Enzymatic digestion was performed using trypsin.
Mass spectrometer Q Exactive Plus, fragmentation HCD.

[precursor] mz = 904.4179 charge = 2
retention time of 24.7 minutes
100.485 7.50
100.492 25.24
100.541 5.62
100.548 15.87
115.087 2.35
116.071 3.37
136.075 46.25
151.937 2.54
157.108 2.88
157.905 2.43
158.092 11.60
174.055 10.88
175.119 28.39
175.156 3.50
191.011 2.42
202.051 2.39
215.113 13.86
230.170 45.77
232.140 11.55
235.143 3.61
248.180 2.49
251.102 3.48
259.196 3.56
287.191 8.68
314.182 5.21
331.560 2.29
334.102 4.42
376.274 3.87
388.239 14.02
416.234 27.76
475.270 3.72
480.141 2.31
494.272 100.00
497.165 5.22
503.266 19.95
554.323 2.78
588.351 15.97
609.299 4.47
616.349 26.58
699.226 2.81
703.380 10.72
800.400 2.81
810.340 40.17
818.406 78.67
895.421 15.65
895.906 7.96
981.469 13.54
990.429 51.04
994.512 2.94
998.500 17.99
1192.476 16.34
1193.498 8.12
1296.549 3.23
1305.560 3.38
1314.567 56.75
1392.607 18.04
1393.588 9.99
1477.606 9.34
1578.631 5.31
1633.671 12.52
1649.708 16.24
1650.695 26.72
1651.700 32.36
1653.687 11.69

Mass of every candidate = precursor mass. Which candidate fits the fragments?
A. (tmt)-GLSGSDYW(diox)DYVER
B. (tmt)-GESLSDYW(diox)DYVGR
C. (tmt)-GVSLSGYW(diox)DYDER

Result: B, (tmt)-GESLSDYW(diox)DYVGR. Matched b and y ions: 2 for A, 16 for B and 2 for C.

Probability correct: 0.90
Peak annotations:
- 136.075: imm Y
- 157.108: y1-H2O
- 158.092: y1-NH3
- 175.119: y1
- 215.113: y2-NH3
- 230.170: cleaved tag
- 232.140: y2
- 259.196: a1
- 287.191: b1
- 314.182: y3-NH3
- 334.102: int. W(diox)D
- 388.239: a2
- 416.234: b2
- 475.270: a3
- 494.272: y4
- 497.165: int. DYW(diox)
- 503.266: b3
- 588.351: a4
- 609.299: y5
- 616.349: b4
- 703.380: b5
- 800.400: b6-H2O
- 810.340: y6-NH3
- 818.406: b6
- 895.421: prec-H2O 2+
- 895.906: prec-NH3 2+
- 981.469: b7
- 990.429: y7
- 1192.476: y9
- 1296.549: b9-H2O
- 1305.560: y10
- 1314.567: b9
- 1392.607: y11